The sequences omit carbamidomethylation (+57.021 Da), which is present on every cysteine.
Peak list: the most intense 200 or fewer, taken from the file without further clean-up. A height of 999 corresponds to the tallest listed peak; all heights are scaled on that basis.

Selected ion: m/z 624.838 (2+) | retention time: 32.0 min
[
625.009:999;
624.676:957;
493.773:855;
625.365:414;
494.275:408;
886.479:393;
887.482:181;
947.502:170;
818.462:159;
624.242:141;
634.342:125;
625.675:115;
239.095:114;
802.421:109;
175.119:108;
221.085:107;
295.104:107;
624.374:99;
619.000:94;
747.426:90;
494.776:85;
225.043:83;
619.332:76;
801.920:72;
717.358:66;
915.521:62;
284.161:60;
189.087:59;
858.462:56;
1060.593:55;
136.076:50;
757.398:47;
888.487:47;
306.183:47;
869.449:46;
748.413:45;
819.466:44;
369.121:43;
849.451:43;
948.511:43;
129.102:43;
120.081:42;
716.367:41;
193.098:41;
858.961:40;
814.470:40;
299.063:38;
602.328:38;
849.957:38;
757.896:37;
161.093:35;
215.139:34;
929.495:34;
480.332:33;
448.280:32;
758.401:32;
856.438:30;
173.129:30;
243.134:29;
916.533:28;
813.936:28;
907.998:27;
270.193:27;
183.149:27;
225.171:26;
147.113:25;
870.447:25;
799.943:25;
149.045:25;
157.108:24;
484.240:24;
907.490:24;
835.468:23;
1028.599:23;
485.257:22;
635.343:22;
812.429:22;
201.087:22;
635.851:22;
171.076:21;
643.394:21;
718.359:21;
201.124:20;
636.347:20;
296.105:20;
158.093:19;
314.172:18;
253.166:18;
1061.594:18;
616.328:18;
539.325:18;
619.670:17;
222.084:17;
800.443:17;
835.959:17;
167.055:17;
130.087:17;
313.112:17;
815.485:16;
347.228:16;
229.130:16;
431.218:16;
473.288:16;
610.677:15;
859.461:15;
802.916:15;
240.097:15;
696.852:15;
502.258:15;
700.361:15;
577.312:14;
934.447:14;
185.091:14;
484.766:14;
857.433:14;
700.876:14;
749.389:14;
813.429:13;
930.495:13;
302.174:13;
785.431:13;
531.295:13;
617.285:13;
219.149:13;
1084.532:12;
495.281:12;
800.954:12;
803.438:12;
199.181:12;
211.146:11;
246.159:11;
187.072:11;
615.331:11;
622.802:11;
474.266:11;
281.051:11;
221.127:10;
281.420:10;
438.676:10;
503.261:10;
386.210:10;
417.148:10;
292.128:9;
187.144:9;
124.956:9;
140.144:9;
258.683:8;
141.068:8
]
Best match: TSIEALGETSLK (confidence 99%)
Calculated monoisotopic mass: 1247.6609 Da; Intensity explained: 14%; Cleavages seen: 9 of 11; Measured neutral mass: 1247.661 Da; Order not shown by the fragments: T1-S2, S10-L11
Peak annotations:
129.102 → y1-18
130.087 → y1-17
147.113 → y1
161.093 → a2
171.076 → b2-18
189.087 → b2
284.161 → b3-18
302.174 → b3
314.172 → internal IEA
347.228 → y3
431.218 → b4
448.280 → y4
474.266 → y9(2+)
484.240 → b5-18
502.258 → b5
503.261 → b5+i
577.312 → y5
615.331 → b6
616.328 → parent-17(2+)
634.342 → y6
635.343 → y6+i
747.426 → y7
818.462 → y8
819.466 → y8+i
929.495 → y9-18
930.495 → y9-18+i
947.502 → y9
948.511 → y9+i
1060.593 → y10
1061.594 → y10+i
1084.532 → b11-18

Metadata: Digestion protease: trypsin. Instrument: LTQ Orbitrap Elite, HCD.